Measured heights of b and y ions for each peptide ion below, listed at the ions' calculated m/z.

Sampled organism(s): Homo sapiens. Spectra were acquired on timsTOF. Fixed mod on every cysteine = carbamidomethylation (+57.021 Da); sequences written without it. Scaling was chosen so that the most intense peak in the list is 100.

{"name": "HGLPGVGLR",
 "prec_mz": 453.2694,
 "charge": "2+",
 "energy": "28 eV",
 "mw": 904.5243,
 "mz": [345.224, 444.293, 462.246, 561.314, 618.336, 711.451, 731.420, 768.473],
 "I": [72, 41, 52, 69, 100, 19, 39, 45],
 "ann": ["y3", "y4", "b5", "b6", "b7", "y7", "b8", "y8"]}

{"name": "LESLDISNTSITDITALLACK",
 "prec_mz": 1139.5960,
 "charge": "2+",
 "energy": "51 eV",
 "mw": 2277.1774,
 "mz": [378.181, 491.265, 558.277, 604.349, 671.361, 675.386, 872.436, 1004.544, 1105.592, 1173.600, 1389.674, 1607.831],
 "I": [50, 100, 33, 85, 50, 23, 31, 18, 28, 51, 23, 21],
 "ann": ["y3", "y4", "b5", "y5", "b6", "y6", "b8", "y9", "y10", "b11", "b13", "y15"]}

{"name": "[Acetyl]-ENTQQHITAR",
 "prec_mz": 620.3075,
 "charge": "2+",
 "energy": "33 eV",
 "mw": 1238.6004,
 "mz": [286.103, 347.204, 387.151, 460.288, 515.210, 597.347, 643.268, 725.405, 780.327, 853.464, 893.411, 954.512, 994.459, 1065.496, 1068.554],
 "I": [28, 100, 33, 80, 27, 93, 43, 43, 20, 53, 31, 30, 19, 19, 31],
 "ann": ["b2", "y3", "b3", "y4", "b4", "y5", "b5", "y6", "b6", "y7", "b7", "y8", "b8", "b9", "y9"]}